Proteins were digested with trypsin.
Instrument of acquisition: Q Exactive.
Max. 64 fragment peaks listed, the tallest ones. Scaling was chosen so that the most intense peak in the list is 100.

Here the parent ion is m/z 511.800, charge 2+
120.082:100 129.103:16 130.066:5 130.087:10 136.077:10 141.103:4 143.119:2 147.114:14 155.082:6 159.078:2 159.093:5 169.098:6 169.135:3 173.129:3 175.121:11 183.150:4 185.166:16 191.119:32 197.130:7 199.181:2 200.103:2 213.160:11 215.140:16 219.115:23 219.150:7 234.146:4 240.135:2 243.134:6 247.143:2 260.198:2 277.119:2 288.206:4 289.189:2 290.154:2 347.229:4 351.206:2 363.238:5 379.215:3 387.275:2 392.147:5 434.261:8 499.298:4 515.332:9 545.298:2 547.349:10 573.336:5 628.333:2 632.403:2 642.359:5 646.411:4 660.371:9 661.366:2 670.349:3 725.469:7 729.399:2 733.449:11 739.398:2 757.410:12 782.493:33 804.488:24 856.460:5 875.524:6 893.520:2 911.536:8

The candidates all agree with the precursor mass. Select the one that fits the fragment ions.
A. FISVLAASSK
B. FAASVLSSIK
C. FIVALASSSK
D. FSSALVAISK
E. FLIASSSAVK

B, i.e. FAASVLSSIK.

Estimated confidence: very strong
Fragment assignments: 120.082 (Imm-F) | 191.119 (a2) | 804.488 (y8) | 219.115 (b2) | 185.166 (internal VL-CO) | 129.103 (y1-H2O) | 147.114 (y1) | 213.160 (internal VL) | 733.449 (y7) | 130.087 (y1-NH3) | 547.349 (y5) | 434.261 (y4) | 875.524 (y9) | 646.411 (y6) | 347.229 (y3) | 260.198 (y2) | 290.154 (b3) | 159.078 (internal AS)